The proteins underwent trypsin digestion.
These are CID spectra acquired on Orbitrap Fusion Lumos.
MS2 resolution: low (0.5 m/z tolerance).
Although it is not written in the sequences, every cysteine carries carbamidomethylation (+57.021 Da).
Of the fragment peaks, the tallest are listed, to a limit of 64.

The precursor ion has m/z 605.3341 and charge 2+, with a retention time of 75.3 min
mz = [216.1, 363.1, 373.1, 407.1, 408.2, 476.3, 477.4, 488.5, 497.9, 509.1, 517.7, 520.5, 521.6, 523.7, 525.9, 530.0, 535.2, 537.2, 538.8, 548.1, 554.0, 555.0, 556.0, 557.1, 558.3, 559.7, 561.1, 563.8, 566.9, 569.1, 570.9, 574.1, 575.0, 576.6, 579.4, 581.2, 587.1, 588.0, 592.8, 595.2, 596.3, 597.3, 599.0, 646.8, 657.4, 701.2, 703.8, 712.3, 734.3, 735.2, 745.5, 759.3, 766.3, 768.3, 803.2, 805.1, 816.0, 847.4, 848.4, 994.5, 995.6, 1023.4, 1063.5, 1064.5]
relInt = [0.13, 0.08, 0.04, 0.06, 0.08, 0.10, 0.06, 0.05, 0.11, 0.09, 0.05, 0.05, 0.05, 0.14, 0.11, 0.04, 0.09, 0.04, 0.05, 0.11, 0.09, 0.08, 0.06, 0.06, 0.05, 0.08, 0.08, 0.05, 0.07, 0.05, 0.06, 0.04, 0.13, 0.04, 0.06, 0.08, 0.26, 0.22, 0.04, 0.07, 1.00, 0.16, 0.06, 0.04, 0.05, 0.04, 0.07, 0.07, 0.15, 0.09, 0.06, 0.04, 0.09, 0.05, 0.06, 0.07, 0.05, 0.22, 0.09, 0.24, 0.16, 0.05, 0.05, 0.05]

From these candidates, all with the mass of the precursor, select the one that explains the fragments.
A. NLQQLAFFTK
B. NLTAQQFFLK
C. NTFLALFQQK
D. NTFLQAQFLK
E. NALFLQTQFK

D, which is NTFLQAQFLK. Ion matches (b and y): 3 for A, 5 for B, 9 for C, 12 for D and 4 for E.

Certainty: 99%
Fragment annotation:
* 216.1 = b2
* 363.1 = b3
* 407.1 = y3
* 476.3 = b4
* 497.9 = y8 2+
* 535.2 = y4
* 587.1 = b5-NH3
* 596.3 = precursor-H2O 2+
* 657.4 = b6-H2O
* 734.3 = y6
* 735.2 = y6 M+1
* 847.4 = y7
* 848.4 = y7 M+1
* 994.5 = y8
* 995.6 = y8 M+1
* 1063.5 = b9